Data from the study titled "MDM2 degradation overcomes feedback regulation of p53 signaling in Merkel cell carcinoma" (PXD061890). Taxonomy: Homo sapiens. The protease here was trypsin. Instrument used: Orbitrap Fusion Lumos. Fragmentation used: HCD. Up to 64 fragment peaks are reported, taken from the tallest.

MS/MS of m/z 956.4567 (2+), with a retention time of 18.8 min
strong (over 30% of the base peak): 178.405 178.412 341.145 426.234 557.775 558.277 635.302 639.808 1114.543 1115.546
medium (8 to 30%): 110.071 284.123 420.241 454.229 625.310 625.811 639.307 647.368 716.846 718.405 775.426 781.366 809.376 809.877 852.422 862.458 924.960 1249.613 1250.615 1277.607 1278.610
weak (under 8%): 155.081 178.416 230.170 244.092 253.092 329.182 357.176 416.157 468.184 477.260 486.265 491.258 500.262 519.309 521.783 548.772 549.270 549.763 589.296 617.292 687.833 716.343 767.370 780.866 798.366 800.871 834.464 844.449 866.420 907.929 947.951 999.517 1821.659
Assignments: immonium H = 110.071 | internal-GEG = 244.092 | internal-PGE = 284.123 | internal-PGEG = 341.145 | internal-GEGI = 357.176 | internal-HDY = 416.157 | b1 = 420.241 | internal-PGEGI = 454.229 | b7-H2O^2+ = 491.258 | b7^2+ = 500.262 | b2 = 519.309 | b8-H2O^2+ = 548.772 | b8-H2O^2+ iso1 = 549.270 | b8^2+ = 557.775 | b8^2+ iso1 = 558.277 | y6-H2O = 617.292 | y6 = 635.302 | b9^2+ = 639.307 | b3 = 647.368 | b10^2+ = 687.833 | b11^2+ = 716.343 | b11^2+ iso1 = 716.846 | b4 = 718.405 | b5 = 775.426 | b12^2+ = 780.866 | y7 = 798.366 | b13^2+ = 809.376 | a6 = 834.464 | b6-H2O = 844.449 | b6 = 862.458 | b7 = 999.517 | b8 = 1114.543 | b8 iso1 = 1115.546 | a9 = 1249.613 | a9 iso1 = 1250.615 | b9 = 1277.607
Best candidate: [+304.2071]-DVQAGSHDYPGEGIY
Posterior probability: 99%
Modified residues: a TMTpro tag on the N-terminus | Molecular formula: C78[13C]7H123N19[15N]2O29 | Calculated mass: 1910.8971 Da | Mass error: +0.9 ppm | Matched intensity: 59% | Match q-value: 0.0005 | From protein: Protein TMED8 (TMED8, Q6PL24) | Residues: 287-301 | Species: Homo sapiens | Neutral mass: 1910.899 Da | Termini: one end was not made by the enzyme | Residues the ladder does not order: I14-Y15